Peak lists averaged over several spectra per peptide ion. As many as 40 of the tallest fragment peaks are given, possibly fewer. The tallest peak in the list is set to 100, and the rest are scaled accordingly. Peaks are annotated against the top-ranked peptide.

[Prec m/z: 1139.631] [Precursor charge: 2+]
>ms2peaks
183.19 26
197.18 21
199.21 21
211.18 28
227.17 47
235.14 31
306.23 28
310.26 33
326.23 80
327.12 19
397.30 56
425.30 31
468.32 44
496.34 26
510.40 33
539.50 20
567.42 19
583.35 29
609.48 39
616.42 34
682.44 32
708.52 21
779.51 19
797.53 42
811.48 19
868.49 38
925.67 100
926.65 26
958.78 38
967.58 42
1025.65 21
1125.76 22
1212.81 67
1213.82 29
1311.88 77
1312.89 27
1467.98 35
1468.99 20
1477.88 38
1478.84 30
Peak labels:
- 925.67: y9
- 326.23: b3
- 1311.88: y13
- 1212.81: y12
- 397.30: a4
- 468.32: a5
- 967.58: b10
- 868.49: b9
- 1467.98: y15
- 616.42: y6
- 682.44: b7
- 425.30: b4
- 1213.82: y12 iso1
- 1312.89: y13 iso1
- 496.34: b5
- 926.65: y9 iso1
- 1125.76: y11
- 197.18: b2
- 539.50: a6
- 1468.99: y15 iso1
- 811.48: b8
- 567.42: b6
Top hit: VPEVAADEGVVSTVPLVAEVVAK, probability 0.99
Modified residues: none
Chemical formula: C102H172N24O34
Matched intensity: 61%
Bonds covered: 13 of 22
Order not shown by the fragments: V1-P2, T13-V14, P15-V17, A18-K23

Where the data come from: This one is from Zea mays. These are HCD spectra. MS2 resolution: low (0.5 m/z tolerance).